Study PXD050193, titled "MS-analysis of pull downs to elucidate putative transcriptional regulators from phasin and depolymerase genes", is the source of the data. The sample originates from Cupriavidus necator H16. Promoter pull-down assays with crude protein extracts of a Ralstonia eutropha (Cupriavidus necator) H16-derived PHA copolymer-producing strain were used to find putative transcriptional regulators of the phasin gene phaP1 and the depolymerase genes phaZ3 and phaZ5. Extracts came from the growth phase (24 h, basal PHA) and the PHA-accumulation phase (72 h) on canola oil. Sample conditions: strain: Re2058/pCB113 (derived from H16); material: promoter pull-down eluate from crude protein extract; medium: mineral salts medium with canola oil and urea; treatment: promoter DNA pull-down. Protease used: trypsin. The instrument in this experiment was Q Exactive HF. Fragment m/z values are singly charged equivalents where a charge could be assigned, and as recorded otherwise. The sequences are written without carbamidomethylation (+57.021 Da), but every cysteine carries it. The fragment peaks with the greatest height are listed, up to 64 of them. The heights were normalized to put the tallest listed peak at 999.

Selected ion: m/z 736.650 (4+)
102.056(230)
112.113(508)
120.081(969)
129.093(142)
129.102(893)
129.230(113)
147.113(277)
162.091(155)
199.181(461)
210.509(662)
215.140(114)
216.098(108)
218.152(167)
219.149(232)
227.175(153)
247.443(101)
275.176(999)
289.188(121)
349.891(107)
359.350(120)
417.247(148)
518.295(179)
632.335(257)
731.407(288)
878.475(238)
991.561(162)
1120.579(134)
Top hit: ILKGEKPGAIASQTSDNLELFVNTGAAAK
Probability: 90%
Mods: none
Calculated mass: 2942.5713 Da
Matched intensity: 70%
Backbone bonds with an ion: 11 of 28
Source protein: ABC transporter substrate-binding protein (H16_A1399, Q0KBT6)
Protein positions: 279-307
Taxon: Cupriavidus necator
Order taken from the database: K3-G8, A9-E19, G25-A26
Fragment assignments: 102.056 [immonium E] | 120.081 [immonium F] | 129.102 [y1-H2O] | 147.113 [y1] | 199.181 [a2] | 216.098 [internal SQ] | 218.152 [y2] | 227.175 [b2] | 275.176 [b8+++] | 289.188 [y3] | 417.247 [y5] | 518.295 [y6] | 632.335 [y7] | 731.407 [y8] | 878.475 [y9] | 991.561 [y10]